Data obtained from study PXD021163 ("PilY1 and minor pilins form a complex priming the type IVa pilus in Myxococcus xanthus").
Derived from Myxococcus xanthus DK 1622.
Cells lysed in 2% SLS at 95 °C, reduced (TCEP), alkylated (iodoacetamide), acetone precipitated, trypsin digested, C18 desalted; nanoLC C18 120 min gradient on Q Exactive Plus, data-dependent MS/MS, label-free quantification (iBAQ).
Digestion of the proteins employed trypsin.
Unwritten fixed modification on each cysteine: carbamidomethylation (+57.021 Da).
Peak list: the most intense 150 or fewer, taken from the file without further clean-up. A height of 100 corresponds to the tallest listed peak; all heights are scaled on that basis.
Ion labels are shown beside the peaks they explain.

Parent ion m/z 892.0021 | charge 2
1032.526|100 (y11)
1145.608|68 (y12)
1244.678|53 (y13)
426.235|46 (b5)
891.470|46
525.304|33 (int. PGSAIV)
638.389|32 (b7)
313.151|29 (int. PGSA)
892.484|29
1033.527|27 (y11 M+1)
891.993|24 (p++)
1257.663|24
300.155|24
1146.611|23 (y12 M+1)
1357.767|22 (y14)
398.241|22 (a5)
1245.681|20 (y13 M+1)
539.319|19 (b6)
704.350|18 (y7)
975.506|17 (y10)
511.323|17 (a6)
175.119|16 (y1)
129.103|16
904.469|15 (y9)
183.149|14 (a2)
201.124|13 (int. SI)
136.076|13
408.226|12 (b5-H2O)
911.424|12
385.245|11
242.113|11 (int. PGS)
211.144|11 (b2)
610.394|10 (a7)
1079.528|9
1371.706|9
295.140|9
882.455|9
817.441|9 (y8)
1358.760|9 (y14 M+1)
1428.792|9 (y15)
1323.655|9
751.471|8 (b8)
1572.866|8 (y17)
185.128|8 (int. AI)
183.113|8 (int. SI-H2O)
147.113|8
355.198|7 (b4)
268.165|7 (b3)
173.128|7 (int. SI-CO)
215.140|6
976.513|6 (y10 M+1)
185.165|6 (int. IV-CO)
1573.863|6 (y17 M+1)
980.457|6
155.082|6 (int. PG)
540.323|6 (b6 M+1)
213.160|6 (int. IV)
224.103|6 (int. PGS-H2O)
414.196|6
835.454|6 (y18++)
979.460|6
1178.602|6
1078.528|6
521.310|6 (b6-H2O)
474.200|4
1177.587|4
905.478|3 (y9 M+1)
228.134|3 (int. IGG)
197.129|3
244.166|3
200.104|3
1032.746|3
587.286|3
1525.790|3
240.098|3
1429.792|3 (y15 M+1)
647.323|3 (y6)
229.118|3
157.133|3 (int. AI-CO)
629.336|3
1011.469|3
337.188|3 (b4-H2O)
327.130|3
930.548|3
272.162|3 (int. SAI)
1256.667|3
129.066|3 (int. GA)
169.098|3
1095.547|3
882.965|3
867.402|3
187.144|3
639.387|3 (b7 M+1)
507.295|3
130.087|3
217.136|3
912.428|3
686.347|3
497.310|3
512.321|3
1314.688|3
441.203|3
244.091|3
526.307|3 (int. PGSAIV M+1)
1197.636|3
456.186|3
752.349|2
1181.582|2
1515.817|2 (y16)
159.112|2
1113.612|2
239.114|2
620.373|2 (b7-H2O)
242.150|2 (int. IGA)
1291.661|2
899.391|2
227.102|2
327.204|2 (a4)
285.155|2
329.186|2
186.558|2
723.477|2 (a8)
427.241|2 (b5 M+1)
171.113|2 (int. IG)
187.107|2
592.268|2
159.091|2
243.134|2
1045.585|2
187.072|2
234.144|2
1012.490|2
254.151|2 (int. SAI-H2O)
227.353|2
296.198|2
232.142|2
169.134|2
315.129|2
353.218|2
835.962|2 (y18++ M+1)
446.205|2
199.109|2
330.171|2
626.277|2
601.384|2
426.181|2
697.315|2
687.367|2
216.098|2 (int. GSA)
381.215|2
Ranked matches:
* LPGSAIVIGASIGGLCAAR (confident)
Elemental formula: C77H135N23O23S
Theoretical neutral mass: 1781.9822 Da
Mass error: +4.2 ppm
Cleavages seen: 14 of 18
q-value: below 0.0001
Species: Myxococcus xanthus
Precursor neutral mass: 1781.990 Da
Order not shown by the fragments: G14-A18